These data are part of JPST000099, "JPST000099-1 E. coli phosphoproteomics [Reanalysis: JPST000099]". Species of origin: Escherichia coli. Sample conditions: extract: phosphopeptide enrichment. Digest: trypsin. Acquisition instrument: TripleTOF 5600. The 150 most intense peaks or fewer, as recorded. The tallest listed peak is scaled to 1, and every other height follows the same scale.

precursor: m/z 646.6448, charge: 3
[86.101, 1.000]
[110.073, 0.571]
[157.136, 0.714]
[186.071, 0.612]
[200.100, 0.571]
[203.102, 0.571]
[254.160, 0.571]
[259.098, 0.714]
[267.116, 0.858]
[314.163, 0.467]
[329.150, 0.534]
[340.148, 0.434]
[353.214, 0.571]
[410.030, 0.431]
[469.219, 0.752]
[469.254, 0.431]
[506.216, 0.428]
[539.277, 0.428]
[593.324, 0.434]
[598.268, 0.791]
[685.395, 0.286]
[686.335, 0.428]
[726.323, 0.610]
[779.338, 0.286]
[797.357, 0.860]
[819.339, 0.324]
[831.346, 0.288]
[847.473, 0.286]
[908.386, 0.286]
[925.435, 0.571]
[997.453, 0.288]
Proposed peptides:
1. ALEEVGLTEAQAQEMYR (90%)
Molecular formula: C82H132N22O30S; Matched intensity: 30%; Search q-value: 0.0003; Protein match: Respiratory nitrate reductase 1 beta chain (narH, P11349); Location: 429-445; Protein's organism: Escherichia coli; Precursor neutral mass: 1936.913 Da; Stretches of unproven order: A1-A10, M15-R17
Peak annotations: y6 797.36, y4 598.27, y3 469.22, a2 157.14, y5 726.32, y7 925.44, y6-H2O 779.34, y7-NH3 908.39